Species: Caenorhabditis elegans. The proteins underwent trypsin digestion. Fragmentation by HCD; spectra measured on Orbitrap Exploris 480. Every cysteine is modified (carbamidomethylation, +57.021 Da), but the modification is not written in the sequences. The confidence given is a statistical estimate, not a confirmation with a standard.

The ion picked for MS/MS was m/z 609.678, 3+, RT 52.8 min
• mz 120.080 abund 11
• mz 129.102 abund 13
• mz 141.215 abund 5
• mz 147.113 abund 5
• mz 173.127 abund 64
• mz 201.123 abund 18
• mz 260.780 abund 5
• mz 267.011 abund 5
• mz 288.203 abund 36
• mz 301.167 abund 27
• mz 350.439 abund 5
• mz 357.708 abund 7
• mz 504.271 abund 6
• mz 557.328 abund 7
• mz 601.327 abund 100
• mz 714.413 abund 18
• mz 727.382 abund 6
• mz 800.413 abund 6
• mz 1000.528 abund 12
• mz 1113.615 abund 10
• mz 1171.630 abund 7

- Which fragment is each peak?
    288.20 y2 +LR
  504.27 y4 +TD
  601.33 y5 +P
  301.17 y5++
  714.41 y6 +L
  357.71 y6++
  1171.63 y11
  201.12 b2 +SI
  557.33 b5 +LDK
  1000.53 b10
  1113.62 b11 +L
  173.13 a2

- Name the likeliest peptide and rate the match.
  SILDKVTAN(+0.98)GLLPTDLR (confidence 0.95)

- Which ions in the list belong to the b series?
  b2, b5, b10 and b11.

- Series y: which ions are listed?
  y2, y4, y5, y6 and y11.

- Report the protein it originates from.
  Protein phosphatase ppm-1.A (ppm-1.A, Q19775), residues 430 to 446.